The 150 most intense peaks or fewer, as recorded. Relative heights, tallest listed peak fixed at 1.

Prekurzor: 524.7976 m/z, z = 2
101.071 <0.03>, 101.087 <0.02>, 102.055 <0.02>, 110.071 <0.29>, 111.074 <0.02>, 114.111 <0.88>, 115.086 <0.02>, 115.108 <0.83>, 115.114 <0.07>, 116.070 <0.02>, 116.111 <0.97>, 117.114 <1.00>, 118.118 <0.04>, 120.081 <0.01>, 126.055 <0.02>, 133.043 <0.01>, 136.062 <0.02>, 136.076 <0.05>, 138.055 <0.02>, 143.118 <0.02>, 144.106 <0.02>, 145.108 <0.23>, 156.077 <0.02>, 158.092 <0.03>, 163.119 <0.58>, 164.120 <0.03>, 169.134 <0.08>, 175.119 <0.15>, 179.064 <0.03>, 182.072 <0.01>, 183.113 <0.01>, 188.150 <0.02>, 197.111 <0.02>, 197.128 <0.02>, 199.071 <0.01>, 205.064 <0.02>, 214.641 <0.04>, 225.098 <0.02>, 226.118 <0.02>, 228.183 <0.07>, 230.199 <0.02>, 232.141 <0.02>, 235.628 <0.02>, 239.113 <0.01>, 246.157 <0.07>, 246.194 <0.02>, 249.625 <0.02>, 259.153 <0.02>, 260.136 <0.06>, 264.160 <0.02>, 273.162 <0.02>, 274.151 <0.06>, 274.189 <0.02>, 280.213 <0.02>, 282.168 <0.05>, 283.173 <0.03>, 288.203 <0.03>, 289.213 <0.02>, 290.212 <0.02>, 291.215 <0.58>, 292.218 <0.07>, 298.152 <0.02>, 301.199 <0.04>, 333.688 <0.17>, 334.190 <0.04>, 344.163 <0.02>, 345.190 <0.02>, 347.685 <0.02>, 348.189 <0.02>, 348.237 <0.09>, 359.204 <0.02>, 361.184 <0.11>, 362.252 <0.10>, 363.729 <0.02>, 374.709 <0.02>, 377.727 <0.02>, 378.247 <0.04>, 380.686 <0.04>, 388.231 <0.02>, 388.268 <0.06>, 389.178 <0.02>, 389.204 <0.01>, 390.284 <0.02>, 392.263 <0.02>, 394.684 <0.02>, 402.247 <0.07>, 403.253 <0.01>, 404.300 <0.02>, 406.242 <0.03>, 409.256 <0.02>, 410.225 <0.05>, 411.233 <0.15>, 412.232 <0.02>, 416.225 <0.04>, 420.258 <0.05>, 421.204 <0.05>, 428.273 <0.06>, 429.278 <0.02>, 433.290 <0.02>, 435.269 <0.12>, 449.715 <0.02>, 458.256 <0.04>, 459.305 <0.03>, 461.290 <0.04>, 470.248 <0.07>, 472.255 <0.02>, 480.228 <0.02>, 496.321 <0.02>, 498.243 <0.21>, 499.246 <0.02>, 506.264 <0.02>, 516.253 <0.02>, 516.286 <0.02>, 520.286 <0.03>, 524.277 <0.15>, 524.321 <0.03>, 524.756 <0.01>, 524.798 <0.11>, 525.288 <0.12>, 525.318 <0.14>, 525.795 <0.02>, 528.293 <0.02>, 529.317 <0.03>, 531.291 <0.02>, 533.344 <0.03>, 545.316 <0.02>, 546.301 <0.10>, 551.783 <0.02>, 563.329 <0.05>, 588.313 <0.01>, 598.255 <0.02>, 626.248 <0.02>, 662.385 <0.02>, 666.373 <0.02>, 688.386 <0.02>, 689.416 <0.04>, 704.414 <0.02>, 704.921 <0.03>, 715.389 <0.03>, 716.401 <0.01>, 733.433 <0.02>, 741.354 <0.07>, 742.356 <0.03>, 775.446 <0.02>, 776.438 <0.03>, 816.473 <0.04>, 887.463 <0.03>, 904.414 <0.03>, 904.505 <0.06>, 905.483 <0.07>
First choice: (+144.10)-EAALNDK(+144.10)
Match confidence: 0.95
Monoisotopic mass: 1047.5804 Da
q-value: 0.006
Protein: Na(+)/H(+) exchange regulatory cofactor NHE-RF3 (Pdzk1, Q9JIL4)
Location: 111-117
Precursor neutral mass: 1047.581 Da
Order not shown by the fragments: none
Fragment matches: 117.114 reporter | 116.111 reporter | 114.111 reporter | 115.108 reporter | 291.215 y1 | 145.108 whole tag | 524.798 parent(2+) | 741.354 b6-NH3 | 115.114 reporter | 292.218 y1 iso1 | 246.157 a1 | 274.151 b1 | 118.118 reporter iso1 | 416.225 b3 | 529.317 b4 | 742.356 b6-NH3 iso1 | 520.286 y3 | 406.242 y2 | 102.055 immonium E | 516.286 parent-NH3(2+) | 775.446 y6 | 388.231 y6(2+) | 704.414 y5 | 345.190 b2 | 274.189 y1-NH3

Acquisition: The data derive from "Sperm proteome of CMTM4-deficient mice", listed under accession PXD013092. The material is from Mus musculus. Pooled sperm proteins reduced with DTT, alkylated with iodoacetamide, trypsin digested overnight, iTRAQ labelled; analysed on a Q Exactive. Recorded for this sample: material: sperm; itraq mix: Cmtm4 knockout and wild type. Proteins were cut into peptides with trypsin. Instrument of acquisition: Q Exactive.